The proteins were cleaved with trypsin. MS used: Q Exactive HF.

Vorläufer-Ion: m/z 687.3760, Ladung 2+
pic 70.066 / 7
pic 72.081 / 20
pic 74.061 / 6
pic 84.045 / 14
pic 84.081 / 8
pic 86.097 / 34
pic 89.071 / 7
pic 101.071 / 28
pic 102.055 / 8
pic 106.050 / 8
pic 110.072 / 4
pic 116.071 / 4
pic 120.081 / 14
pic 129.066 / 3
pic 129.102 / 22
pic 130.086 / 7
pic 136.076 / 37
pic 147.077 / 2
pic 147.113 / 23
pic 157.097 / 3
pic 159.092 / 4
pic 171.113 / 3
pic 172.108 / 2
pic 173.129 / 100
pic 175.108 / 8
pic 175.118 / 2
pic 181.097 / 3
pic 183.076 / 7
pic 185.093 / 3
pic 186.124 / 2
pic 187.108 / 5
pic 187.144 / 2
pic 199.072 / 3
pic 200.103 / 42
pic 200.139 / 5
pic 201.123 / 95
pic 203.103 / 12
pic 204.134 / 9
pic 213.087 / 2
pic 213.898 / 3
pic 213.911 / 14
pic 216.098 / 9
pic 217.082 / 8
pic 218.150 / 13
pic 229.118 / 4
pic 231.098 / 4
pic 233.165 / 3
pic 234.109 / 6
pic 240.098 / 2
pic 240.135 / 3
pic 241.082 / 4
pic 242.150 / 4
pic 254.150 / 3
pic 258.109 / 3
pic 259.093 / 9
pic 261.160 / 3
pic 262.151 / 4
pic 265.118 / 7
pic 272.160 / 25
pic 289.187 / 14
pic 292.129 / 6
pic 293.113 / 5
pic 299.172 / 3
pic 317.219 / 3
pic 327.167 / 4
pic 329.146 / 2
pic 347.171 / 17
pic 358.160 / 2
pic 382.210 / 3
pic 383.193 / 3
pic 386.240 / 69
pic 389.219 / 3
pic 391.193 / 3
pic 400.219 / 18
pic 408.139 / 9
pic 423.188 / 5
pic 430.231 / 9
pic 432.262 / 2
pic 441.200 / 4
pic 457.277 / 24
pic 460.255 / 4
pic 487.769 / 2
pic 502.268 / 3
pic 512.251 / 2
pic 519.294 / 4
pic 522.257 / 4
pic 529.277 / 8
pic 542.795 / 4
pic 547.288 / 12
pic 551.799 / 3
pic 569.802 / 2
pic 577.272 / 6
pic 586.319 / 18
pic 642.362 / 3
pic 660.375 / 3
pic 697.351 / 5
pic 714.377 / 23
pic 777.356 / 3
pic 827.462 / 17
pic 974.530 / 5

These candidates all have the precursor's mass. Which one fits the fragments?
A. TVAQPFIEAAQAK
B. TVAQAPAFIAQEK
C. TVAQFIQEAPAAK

Candidate C: TVAQFIQEAPAAK. b and y ions matched in the spectrum: 8 for A, 7 for B and 16 for C.

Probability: 99%
Explained peaks:
immonium P 70.066
immonium V 72.081
a1 74.061
immonium E-18 84.045
immonium K-17 84.081
immonium L/I 86.097
immonium Q 101.071
immonium E 102.055
immonium F 120.081
y1-18 129.102
y1-17 130.086
y1 147.113
internal VA 171.113
internal AQ-28 172.108
a2 173.129
internal AQ 200.103
y2-18 200.139
b2 201.123
y2 218.150
internal FI-28 233.165
internal QE-18 240.098
internal APA 240.135
internal IQ 242.150
b3-18 254.150
internal QE 258.109
internal FI 261.160
b3 272.160
y3 289.187
internal VAQ 299.172
internal QEA 329.146
internal AQF 347.171
b4-18 382.210
b4-17 383.193
y4 386.240
internal QFI 389.219
b4 400.219
y5 457.277
internal AQFI 460.255
y9(2+) 487.769
a5 519.294
b5-18 529.277
y10-18(2+) 542.795
b5 547.288
y10(2+) 551.799
y6 586.319
b6-18 642.362
b6 660.375
y7-17 697.351
y7 714.377
y8 827.462
y9 974.530